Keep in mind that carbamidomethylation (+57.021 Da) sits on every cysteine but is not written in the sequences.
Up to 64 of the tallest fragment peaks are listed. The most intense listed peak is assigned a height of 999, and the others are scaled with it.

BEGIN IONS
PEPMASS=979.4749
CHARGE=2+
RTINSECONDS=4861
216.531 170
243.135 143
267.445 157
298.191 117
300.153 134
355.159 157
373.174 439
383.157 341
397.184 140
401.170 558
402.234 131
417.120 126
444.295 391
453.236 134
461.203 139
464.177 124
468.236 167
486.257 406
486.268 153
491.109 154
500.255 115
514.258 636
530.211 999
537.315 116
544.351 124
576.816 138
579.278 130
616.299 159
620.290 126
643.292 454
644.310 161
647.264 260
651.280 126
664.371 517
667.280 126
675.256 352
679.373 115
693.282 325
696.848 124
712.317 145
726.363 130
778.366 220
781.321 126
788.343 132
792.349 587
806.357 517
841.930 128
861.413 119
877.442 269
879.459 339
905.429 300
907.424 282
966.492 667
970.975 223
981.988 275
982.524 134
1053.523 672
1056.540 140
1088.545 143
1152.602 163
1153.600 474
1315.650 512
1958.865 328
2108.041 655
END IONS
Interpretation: IDDGLEYVSSSQQELFK
Certainty: 99%
PTMs: none
Monoisotopic mass: 1956.9317 Da
From protein: Nucleoporin nsp1 (nsp1, Q10168)
Protein positions: 480-496
Peak identities: y_5 at 664.371 | y_7 at 879.459 | y_8 at 966.492 | y_9 at 1053.523 | y_10 at 1152.602 | y_11 at 1315.650 | b_4 at 401.170 | b_5 at 514.258 | b_6 at 643.292 | b_7 at 806.357 | b_8 at 905.429 | b_4-H2O at 383.157 | b_7-H2O at 788.343 | a_4 at 373.174 | a_5 at 486.257 | a_7 at 778.366 | precursor-NH3²⁺ at 970.975

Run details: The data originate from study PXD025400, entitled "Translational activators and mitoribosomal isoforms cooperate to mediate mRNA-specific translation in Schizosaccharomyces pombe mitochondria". In terms of species, the sample is from Schizosaccharomyces pombe 927. Sample details: material: mitochondria; extract: anti-cMyc immunoprecipitate. Digestion protease: trypsin. Mass spectrometer used: timsTOF Pro.